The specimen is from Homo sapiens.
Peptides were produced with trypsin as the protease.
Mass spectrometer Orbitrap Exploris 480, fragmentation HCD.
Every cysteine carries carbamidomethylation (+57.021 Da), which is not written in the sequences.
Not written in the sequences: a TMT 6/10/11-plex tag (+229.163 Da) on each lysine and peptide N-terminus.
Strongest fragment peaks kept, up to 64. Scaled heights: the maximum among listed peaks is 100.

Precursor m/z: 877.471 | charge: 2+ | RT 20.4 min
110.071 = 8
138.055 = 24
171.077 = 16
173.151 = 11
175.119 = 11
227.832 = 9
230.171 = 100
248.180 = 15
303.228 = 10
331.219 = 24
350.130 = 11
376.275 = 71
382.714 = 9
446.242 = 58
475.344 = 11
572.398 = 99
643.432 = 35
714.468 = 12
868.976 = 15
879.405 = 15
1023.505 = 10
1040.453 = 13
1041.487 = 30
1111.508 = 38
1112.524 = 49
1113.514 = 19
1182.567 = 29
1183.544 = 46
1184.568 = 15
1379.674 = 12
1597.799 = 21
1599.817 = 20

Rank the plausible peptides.
TDGGTTDYAAPVK, 0.99

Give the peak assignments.
230.17,tag ion
572.40,y3
376.28,y1
446.24,b2
1111.51,b9
643.43,y4
331.22,b1
714.47,y5
475.34,y2
303.23,a1

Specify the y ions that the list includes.
y1, y2, y3, y4 and y5.

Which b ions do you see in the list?
b1, b2 and b9.

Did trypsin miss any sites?
Zero missed sites.